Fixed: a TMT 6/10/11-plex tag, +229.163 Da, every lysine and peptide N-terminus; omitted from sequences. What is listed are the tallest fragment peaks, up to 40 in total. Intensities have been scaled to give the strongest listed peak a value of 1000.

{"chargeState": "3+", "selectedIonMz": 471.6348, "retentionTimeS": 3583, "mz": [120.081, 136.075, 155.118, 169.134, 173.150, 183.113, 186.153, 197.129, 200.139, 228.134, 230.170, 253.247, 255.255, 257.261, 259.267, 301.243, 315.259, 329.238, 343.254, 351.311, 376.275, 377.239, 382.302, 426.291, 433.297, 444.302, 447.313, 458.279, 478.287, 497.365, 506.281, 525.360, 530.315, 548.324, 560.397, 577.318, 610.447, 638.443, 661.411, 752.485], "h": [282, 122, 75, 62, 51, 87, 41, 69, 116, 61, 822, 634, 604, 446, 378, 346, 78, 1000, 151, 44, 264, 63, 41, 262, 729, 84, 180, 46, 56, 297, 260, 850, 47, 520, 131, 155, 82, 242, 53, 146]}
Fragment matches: b1 = 329.238 | b3 = 525.360 | whole tag = 230.170 | y2 = 433.297 | y3 = 548.324 | a1 = 301.243 | a3 = 497.365 | y1 = 376.275 | b2 = 426.291 | b4 = 638.443 | b5 = 752.485 | IN-CO internal = 200.139 | a4 = 610.447 | PV internal = 197.129 | PV-CO internal = 169.134 | IN internal = 228.134 | y4 = 661.411 | y3-H2O = 530.315
Call: VPVINIDGK - confident, 99%
Elemental formula: C59[13C]8H115N13[15N]2O17
Error: +1.5 ppm
Explained intensity: 60%
Bond coverage: 8 of 8
Taxon: Pisum sativum
Neutral mass: 1411.883 Da

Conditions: Taxonomy: Lathyrus oleraceus subsp. oleraceus. Experimental condition: material: seed protein isolate. The peptides come from proteins digested with trypsin. The spectra were recorded on Q Exactive.